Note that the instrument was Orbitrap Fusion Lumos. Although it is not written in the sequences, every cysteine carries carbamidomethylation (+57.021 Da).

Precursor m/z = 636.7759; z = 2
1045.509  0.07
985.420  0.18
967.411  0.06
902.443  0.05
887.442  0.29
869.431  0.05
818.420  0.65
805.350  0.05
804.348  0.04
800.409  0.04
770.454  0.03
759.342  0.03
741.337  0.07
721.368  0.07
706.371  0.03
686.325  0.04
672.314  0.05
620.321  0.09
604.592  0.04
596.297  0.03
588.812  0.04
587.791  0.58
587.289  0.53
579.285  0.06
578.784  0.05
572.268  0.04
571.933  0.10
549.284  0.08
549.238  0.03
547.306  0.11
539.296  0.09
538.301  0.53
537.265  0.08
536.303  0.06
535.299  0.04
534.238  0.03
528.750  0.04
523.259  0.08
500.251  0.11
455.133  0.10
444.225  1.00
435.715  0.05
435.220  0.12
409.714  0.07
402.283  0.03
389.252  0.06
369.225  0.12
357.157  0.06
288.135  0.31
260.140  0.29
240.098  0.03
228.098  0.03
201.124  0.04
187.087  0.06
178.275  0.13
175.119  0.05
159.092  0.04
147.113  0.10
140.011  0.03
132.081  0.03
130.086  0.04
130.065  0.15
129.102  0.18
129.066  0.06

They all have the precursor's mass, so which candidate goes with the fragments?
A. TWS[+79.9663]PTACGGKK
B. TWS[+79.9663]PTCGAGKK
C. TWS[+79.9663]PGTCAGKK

Which one? A, TWS[+79.9663]PTACGGKK.

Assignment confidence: almost certain, 99%
Ion assignments: y1-H2O = 129.102; y1-NH3 = 130.086; y1 = 147.113; imm. W = 159.092; a2 = 260.140; b2 = 288.135; b3-H3PO4 = 357.157; y4 = 389.252; y8++ = 409.714; y9-H3PO4++ = 444.225; b3 = 455.133; y10-H3PO4++ = 537.265; y5 = 549.284; p-H3PO4++ = 587.791; y6 = 620.321; y7 = 721.368; y8-H2O = 800.409; y8 = 818.420; y9-H3PO4 = 887.442; y9-H2O = 967.411; y9 = 985.420